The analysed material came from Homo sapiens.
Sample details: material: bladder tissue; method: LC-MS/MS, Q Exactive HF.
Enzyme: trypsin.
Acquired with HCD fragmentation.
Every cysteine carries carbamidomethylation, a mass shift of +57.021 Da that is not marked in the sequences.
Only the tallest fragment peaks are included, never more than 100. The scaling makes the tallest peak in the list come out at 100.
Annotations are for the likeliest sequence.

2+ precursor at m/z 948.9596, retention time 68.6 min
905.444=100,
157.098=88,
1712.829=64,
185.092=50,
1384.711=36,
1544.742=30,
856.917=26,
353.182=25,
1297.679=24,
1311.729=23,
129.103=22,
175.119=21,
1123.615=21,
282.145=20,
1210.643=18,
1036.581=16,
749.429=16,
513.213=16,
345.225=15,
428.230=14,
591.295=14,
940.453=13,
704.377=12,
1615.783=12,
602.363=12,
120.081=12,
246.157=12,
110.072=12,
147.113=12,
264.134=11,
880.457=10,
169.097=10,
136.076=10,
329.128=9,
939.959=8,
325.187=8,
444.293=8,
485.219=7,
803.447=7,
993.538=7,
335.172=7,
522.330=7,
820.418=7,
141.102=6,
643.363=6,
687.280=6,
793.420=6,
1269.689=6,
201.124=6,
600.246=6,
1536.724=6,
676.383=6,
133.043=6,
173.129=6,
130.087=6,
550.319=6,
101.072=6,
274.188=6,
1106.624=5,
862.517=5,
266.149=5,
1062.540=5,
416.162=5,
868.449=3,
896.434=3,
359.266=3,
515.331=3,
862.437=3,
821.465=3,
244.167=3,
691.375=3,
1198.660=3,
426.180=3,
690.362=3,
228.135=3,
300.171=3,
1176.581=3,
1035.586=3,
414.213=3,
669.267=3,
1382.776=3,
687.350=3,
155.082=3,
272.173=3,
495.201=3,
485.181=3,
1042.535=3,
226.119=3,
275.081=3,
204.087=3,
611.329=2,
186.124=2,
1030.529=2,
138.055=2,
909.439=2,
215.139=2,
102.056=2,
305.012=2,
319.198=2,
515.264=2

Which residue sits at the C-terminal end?
R, that is, arginine.

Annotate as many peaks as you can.
- immonium F, 120.081
- immonium C(cam), 133.043
- internal PA-28, 141.102
- a2, 157.098
- internal PA, 169.097
- internal SL-28, 173.129
- y1, 175.119
- b2, 185.092
- internal SL, 201.124
- y2, 246.157
- b3-18, 264.134
- internal PPA, 266.149
- b3, 282.145
- a4, 325.187
- internal PAC, 329.128
- b4-18, 335.172
- y3, 345.225
- b4, 353.182
- internal PACS, 416.162
- internal PPAC, 426.180
- y4, 444.293
- a5, 485.219
- b5-18, 495.201
- b5, 513.213
- y5, 515.331
- b6, 600.246
- y6, 602.363
- b7-18, 669.267
- b7, 687.280
- y7, 749.429
- y17(2+), 856.917
- y8, 862.517
- y18-18(2+), 896.434
- y18(2+), 905.444
- p-18(2+), 939.959
- p-17(2+), 940.453
- y10, 1036.581
- y11, 1123.615
- y12, 1210.643
- y13, 1297.679
- y14, 1384.711
- y15, 1544.742
- y16, 1615.783
- y17, 1712.829

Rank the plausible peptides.
* SPPACSSSSSSLFSAVVAR (99%)
Further peaks fit a co-eluting peptide: IYHTIAYLTPLPQPNR (2+), giving b3 414.213, b4 515.264, y5 611.329, y7 821.465, y10 1198.660, y11 1269.689, y12 1382.776